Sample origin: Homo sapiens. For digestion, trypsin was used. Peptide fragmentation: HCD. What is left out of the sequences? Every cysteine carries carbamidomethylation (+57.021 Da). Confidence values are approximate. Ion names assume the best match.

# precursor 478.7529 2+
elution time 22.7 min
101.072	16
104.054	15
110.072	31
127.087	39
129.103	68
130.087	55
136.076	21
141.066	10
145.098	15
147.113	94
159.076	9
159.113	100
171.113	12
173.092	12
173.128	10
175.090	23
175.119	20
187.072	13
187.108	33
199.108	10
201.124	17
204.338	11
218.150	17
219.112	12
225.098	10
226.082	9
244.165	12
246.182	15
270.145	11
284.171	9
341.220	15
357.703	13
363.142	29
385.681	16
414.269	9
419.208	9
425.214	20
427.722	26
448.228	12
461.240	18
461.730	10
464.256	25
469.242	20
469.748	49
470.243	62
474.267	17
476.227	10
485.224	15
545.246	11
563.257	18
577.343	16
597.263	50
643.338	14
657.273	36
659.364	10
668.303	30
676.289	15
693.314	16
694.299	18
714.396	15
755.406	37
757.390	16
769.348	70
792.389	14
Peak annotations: 147.113 -> y_1, 246.182 -> y_2, 464.256 -> y_4, 577.343 -> y_5, 714.396 -> y_6, 357.703 -> y_6++, 129.103 -> y_1-H2O, 130.087 -> y_1-NH3, 225.098 -> b_2-H2O, 226.082 -> b_2-NH3, 363.142 -> b_3-NH3, 476.227 -> b_4-NH3, 563.257 -> b_5-NH3, 693.314 -> b_6-H2O, 694.299 -> b_6-NH3, 792.389 -> b_7-H2O, 101.072 -> a_1, 469.748 -> precursor-H2O++, 470.243 -> precursor-NH3++, 104.054 -> imm. M, 110.072 -> imm. H
Suggested sequence: QNHISMVK
Estimated confidence: 0.99
Chemical formula: C40H69N13O12S
Calculated monoisotopic mass: 955.4909 Da
Bonds covered: 5 of 7
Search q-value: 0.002
From protein: Nebulette (NEBL, O76041)
Species: Homo sapiens
Order not shown by the fragments: Q1-N2, S5-M6